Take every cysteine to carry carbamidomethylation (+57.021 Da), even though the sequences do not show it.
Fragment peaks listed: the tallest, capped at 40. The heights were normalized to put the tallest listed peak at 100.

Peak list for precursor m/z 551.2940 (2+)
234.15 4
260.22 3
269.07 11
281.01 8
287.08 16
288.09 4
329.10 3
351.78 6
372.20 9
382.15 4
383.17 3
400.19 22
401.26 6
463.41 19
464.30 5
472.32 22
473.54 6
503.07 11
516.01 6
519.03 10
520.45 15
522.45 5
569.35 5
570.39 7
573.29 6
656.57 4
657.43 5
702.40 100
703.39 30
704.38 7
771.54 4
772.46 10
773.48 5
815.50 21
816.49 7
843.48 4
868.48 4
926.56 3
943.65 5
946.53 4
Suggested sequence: GTQLPELESK - 0.99
Modifications: none | Molecular formula: C47H80N12O18 | Mass error: +1.9 ppm | Explained intensity: 67% | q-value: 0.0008 | Order taken from the database: G1-T2, P5-E8, S9-K10
Annotated peaks:
* 234.15 = y2+
* 702.40 = y6+
* 351.78 = y6++
* 815.50 = y7+
* 943.65 = y8+
* 472.32 = y8++
* 287.08 = b3+
* 400.19 = b4+
* 868.48 = b8+
* 926.56 = y8-NH3+
* 463.41 = y8-H2O++
* 269.07 = b3-H2O+
* 382.15 = b4-H2O+
* 372.20 = a4+
* 401.26 = b4+ isotope
* 703.39 = y6+ isotope
* 816.49 = y7+ isotope

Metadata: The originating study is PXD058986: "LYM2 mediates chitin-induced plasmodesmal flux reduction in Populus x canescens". Taxon: Populus tremula x Populus alba. Sample conditions: strain: INRA 717-1B4; material: leaf; extract: chitin bead affinity pull-down, SDS-PAGE gel slice in-gel tryptic digest. Digestion was done with trypsin. Data acquired on LTQ Orbitrap Velos. Fragment tolerance: 0.5 m/z.